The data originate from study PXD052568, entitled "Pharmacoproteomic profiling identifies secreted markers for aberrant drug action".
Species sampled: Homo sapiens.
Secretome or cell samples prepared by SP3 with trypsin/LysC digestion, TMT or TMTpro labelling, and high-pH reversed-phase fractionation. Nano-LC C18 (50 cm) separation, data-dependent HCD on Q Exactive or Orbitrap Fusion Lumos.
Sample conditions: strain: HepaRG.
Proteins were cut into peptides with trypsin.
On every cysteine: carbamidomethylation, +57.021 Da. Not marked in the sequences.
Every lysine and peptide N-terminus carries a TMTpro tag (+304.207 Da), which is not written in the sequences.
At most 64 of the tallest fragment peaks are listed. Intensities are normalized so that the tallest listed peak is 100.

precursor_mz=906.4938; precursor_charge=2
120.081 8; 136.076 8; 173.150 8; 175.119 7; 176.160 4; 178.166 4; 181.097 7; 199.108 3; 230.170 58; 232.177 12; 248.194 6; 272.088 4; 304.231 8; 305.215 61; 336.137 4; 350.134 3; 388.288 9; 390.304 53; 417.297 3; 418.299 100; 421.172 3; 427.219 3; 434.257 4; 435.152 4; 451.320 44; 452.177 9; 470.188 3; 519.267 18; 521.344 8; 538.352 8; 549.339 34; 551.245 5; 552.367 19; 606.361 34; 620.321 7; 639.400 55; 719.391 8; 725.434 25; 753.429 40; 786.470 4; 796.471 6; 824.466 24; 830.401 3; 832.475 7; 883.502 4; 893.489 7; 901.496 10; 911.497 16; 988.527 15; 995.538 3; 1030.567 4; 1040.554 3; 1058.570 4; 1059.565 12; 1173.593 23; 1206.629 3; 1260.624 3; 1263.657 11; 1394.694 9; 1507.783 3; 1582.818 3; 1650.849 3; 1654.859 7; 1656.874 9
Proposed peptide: LMGFASFDSTK
Est. probability: 0.99
Lower-ranked matches: none found
PTMs: only the fixed ones
Share of listed intensity explained: 72%
Bonds covered: 10 of 10
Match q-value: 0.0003
Protein's organism: Homo sapiens
Measured neutral mass: 1810.973 Da
Order taken from the database: none
Peaks accounted for: [(451.32, "y1"), (552.37, "y2"), (639.40, "y3"), (901.50, "y5"), (988.53, "y6"), (1059.57, "y7"), (1206.63, "y8"), (1263.66, "y9"), (1394.69, "y10"), (418.30, "b1"), (549.34, "b2"), (606.36, "b3"), (753.43, "b4"), (824.47, "b5"), (911.50, "b6"), (1058.57, "b7"), (1173.59, "b8"), (1260.62, "b9"), (893.49, "b6-H2O"), (1040.55, "b7-H2O"), (390.30, "a1"), (521.34, "a2"), (725.43, "a4"), (796.47, "a5"), (883.50, "a6"), (1030.57, "a7"), (336.14, "int(MGF)"), (350.13, "int(SFD)"), (421.17, "int(ASFD)"), (120.08, "immonium F"), (305.22, "whole tag")]